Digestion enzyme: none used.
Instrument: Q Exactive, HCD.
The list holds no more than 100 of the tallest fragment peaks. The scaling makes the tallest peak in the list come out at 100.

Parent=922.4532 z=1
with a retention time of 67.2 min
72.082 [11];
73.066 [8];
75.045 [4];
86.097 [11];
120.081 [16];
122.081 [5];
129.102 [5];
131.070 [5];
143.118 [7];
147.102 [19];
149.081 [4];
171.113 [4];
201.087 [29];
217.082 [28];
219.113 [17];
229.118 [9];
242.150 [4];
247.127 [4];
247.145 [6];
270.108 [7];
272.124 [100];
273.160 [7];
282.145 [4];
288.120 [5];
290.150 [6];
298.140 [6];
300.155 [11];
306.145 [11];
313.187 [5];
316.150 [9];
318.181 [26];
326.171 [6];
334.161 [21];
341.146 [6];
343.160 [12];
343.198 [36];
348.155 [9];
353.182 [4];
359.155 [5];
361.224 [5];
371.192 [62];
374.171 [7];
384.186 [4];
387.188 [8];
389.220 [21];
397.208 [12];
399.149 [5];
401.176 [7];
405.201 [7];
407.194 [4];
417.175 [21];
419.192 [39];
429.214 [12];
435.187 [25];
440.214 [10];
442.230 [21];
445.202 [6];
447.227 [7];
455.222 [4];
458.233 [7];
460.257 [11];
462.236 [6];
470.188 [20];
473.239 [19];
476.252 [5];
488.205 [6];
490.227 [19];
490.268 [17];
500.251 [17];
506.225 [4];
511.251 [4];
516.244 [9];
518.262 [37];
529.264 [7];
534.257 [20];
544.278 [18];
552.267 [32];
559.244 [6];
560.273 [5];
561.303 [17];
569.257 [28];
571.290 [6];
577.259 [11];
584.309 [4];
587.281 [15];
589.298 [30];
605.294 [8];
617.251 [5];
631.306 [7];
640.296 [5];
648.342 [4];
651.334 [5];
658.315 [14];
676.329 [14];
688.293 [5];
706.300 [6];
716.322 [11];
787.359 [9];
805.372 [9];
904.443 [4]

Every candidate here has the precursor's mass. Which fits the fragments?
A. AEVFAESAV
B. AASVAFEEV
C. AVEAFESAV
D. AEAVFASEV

D fits best.

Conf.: 0.99
Annotation: {"247.127": "y2", "334.161": "y3", "405.201": "y4", "552.267": "y5", "651.334": "y6", "201.087": "b2", "272.124": "b3", "371.192": "b4", "518.262": "b5", "589.298": "b6", "676.329": "b7", "805.372": "b8", "229.118": "y2-H2O", "316.150": "y3-H2O", "387.188": "y4-H2O", "534.257": "y5-H2O", "353.182": "b4-H2O", "500.251": "b5-H2O", "571.290": "b6-H2O", "658.315": "b7-H2O", "787.359": "b8-H2O", "343.198": "a4", "490.268": "a5", "561.303": "a6", "904.443": "precursor-H2O", "270.108": "ASE-H2O internal", "282.145": "EAV-H2O internal", "288.120": "ASE internal", "300.155": "EAV internal", "306.145": "FAS internal", "318.181": "AVF internal", "389.220": "AVFA internal", "435.187": "FASE internal", "447.227": "EAVF internal", "72.082": "imm. V", "120.081": "imm. F"}